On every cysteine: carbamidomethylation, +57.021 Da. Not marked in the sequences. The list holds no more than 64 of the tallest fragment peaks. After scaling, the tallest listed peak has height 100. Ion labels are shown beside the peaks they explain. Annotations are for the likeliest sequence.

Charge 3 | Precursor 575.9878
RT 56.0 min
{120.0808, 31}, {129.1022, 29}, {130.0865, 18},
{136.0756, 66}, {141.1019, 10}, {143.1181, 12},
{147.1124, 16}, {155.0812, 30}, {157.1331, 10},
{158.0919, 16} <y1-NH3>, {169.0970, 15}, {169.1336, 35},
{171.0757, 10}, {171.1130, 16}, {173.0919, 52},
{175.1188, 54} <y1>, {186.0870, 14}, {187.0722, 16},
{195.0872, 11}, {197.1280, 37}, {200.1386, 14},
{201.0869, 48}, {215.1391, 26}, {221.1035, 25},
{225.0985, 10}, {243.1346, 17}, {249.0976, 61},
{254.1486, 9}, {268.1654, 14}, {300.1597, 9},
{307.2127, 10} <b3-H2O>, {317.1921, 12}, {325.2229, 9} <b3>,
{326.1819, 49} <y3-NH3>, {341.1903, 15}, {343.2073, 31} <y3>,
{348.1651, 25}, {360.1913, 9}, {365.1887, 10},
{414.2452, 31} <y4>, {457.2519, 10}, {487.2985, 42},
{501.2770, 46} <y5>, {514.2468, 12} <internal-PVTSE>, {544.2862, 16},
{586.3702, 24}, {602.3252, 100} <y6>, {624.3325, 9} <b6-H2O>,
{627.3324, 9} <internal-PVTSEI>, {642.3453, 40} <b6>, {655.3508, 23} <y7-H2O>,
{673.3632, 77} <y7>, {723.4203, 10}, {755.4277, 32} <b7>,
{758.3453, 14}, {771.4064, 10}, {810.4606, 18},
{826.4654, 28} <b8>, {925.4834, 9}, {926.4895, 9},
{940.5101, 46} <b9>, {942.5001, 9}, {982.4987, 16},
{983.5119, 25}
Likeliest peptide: KPVTSEIANIATSAPAR
ID confidence: 0.99
Chemical formula: C74H128N22O25
Monoisotopic mass: 1724.9421 Da
Mass error: -0.3 ppm
Bonds covered: 11 of 16
Protein's organism: Proteus mirabilis
Observed mass: 1724.942 Da
Probable co-eluting peptide: AEIEGEIGDSHVGLAAR, charge 3, m/z 575.29; its peaks: b2 201.09, y3 317.19, y5 487.30, y6 586.37, y7 723.42, y8 810.46, y9 925.48, y10 982.50

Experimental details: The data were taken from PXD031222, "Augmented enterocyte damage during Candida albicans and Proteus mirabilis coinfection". The study's record names Candida albicans and Proteus mirabilis HI4320. Recorded for this sample: strain: HI4320; medium: KBM cell culture medium; treatment: none (unconditioned medium); time: 5 h. Enzyme: trypsin. MS/MS acquired on Q Exactive HF.